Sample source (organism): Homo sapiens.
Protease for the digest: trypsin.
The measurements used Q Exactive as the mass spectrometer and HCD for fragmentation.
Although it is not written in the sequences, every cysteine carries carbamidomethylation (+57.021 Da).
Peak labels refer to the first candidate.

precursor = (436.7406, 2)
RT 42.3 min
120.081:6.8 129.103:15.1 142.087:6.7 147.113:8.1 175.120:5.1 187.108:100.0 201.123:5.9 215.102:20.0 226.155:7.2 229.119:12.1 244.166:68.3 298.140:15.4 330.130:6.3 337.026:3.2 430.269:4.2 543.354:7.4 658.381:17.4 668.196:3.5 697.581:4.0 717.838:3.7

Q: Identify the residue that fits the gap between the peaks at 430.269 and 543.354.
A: Difference 113.085, in line with leucine or isoleucine (L/I) (residue mass 113.084).

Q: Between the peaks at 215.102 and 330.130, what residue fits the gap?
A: Difference 115.028, in line with aspartate (D) (residue mass 115.027).

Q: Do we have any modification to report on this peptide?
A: The answer is no.

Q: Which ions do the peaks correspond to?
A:
147.11  y1+
244.17  y2+
430.27  y4+
543.35  y5+
658.38  y6+
215.10  b2+
330.13  b3+
129.10  y1-H2O+
226.16  y2-H2O+
187.11  a2+
201.12  int(IS)
229.12  int(DI)

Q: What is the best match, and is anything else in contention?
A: DVDISVPK
Certainty: secure

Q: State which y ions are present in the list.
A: y1, y2, y4, y5 and y6.

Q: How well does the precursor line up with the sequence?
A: Since the calculated m/z is 436.7398, the error works out to +1.8 ppm.

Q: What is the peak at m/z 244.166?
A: Assignment for m/z 244.166: y2+, i.e. the last 2 residues (PK), charge 1+.